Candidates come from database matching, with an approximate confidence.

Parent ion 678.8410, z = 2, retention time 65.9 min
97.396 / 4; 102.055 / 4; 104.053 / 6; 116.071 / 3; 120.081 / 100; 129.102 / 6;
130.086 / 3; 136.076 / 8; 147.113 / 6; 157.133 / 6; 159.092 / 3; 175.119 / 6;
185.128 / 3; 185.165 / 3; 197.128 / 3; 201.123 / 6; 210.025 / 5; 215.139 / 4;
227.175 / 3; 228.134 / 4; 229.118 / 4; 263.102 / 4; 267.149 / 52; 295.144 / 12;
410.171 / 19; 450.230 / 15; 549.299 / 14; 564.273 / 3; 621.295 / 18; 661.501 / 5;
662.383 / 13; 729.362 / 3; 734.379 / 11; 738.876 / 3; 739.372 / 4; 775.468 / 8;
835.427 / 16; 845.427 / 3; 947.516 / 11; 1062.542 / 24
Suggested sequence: FFDGDLLVSTSR
Posterior probability: 99%
Bond coverage: 7 of 11
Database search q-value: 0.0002
Source protein: Phosphodiesterase delta-like protein (PLOB_00039347, A0ABN8N2S2)
Protein's organism: Porites lobata
Stretches of unproven order: G4-D5, S9-S11
Ion assignments: 120.081 (imm F) | 175.119 (y1) | 201.123 (int(DL-CO)) | 227.175 (int(LL)) | 229.118 (int(DL)) | 263.102 (int(FD)) | 267.149 (a2) | 295.144 (b2) | 410.171 (b3) | 450.230 (y4) | 549.299 (y5) | 662.383 (y6) | 775.468 (y7) | 947.516 (y9) | 1062.542 (y10)

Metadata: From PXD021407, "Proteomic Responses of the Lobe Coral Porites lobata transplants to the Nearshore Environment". The sample was taken from Porites lobata. Sample conditions: material: coral fragment; extract: host S9 post-mitochondrial protein fraction, tryptic digest. The peptides result from digestion with trypsin. Fragment spectra were generated by HCD and measured on Q Exactive.